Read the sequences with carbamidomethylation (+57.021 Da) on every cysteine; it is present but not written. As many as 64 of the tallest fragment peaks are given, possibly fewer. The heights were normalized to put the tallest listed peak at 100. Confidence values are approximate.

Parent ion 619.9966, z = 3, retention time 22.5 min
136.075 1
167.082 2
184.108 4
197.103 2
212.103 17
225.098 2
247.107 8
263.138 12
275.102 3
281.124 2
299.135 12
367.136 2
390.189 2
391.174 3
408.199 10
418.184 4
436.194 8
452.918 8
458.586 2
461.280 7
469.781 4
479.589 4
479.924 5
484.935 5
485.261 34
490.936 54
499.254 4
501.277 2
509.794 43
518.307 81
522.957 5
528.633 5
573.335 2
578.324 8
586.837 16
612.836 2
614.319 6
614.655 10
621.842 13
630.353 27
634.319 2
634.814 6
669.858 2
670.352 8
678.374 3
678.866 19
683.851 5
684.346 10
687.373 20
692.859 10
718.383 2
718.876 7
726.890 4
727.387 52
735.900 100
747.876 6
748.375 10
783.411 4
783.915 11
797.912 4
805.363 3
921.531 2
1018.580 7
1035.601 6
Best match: [Gln->pyro-Glu]-QYLPNSHPPTVVRRPN
ID confidence: 90%
Modified residues: cyclisation to pyroglutamate on the N-terminus
Calculated mass: 1856.9646 Da
Mass error: +1.8 ppm
Matched intensity: 73%
Cleavages seen: 7 of 15
Protein match: Kappa-casein (CSN3, P07498)
Taxon: Homo sapiens
Residues whose order the peaks leave open: Q1-Y2, P9-N16
Matched peaks:
ion	m/z
y13^2	735.900
y9^2	518.307
y13^3	490.936
y13-NH3^2	727.387
y9-NH3^2	509.794
y11^2	630.353
y12^2	687.373
y12-NH3^2	678.866
y2-H2O	212.103
y10^2	586.837
y11-NH3^2	621.842
int(PNS)	299.135
prec-NH3^3 isotope	614.655
y10-NH3^2	578.324
int(PNSH)	436.194
a2	247.107
y9-NH3	1018.580
prec-NH3^3	614.319
y9	1035.601
y14^3	528.633
y8^2	469.781
y13-H2O^2	726.890
y12-H2O^2	678.374
b2	275.102
b7-H2O	805.363
int(SH)	225.098
int(SH-CO)	197.103
int(PNS-H2O)	281.124
y8-NH3	921.531
imm Y	136.075

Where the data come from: The sample was sourced from Homo sapiens. The sample: material: breast milk. Frag. method: HCD.